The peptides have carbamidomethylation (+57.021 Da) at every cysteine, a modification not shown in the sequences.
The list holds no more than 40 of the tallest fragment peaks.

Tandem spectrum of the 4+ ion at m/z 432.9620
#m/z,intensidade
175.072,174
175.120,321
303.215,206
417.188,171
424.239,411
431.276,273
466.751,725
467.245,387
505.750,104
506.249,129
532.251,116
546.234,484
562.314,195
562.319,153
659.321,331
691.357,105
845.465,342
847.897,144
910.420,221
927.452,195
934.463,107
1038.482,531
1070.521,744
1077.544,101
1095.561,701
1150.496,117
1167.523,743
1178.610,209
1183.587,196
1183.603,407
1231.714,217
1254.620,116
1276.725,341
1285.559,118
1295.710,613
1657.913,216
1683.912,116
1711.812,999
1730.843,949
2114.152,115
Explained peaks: 175.120 y1, 303.215 y2, 431.276 y3, 562.314 y4, 691.357 y5, 1070.521 y8, 1183.603 y9, 417.188 b3, 546.234 b4, 659.321 b5, 910.420 b7, 1038.482 b8, 1167.523 b9, 1150.496 b9-NH3
Match: RMEELHNQEMQKR 99%
Modified residues: none
Elemental formula: C69H117N25O23S2
Precursor error: -0.4 ppm
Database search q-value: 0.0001
From protein: Splicing factor, proline- and glutamine-rich (SFPQ, P23246)
Protein's organism: Homo sapiens
Neutral mass: 1727.819 Da

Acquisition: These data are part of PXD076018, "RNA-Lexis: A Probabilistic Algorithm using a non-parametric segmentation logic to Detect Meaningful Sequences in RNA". Source organism: Homo sapiens. The proteins underwent trypsin digestion. Spectra were acquired on Orbitrap Exploris 480. Fragments with a clear isotope pattern were recalculated as singly charged ions.